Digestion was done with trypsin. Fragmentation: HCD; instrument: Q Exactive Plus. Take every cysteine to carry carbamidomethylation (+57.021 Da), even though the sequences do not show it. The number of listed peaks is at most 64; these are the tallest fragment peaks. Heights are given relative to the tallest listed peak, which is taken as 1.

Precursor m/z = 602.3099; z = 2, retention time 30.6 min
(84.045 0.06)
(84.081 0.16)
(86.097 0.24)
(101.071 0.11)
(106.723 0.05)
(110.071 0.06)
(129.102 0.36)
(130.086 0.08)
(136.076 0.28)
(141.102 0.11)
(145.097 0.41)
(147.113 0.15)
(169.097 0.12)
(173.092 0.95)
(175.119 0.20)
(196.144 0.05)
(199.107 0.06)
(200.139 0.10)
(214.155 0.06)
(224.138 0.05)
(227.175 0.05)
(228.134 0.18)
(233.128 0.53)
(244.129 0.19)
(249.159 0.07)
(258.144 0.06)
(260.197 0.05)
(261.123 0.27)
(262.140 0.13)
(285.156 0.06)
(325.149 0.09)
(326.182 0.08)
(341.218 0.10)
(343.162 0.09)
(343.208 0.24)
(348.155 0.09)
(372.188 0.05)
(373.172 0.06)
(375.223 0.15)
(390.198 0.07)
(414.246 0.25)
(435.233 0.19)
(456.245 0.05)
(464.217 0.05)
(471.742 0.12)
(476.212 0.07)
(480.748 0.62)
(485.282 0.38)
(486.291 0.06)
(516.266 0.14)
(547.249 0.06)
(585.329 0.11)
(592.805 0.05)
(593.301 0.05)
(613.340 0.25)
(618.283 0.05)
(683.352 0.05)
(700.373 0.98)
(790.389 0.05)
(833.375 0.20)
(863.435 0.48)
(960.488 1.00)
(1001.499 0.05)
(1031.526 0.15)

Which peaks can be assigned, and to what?
y1 at 175.119, y3 at 343.208, y4 at 414.246, y5 at 485.282, y6 at 613.340, y7 at 700.373, y8 at 863.435, y9 at 960.488, y9²⁺ at 480.748, y10 at 1031.526, y10²⁺ at 516.266, b2 at 173.092, b3 at 244.129, y3-NH3 at 326.182, y7-NH3 at 683.352, y9-H2O²⁺ at 471.742, a2 at 145.097, parent-H2O²⁺ at 593.301, int. AP-CO at 141.102, int. AP at 169.097, int. PY-CO at 233.128, int. PY at 261.123, int. PYS at 348.155, int. PYSQ at 476.212, int. PYSQA at 547.249, int. PYSQAA at 618.283, Q-NH3 immonium at 84.045, Q immonium at 101.071, Y immonium at 136.076

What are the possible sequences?
TAAPYSQAAPAR (very strong, 99%)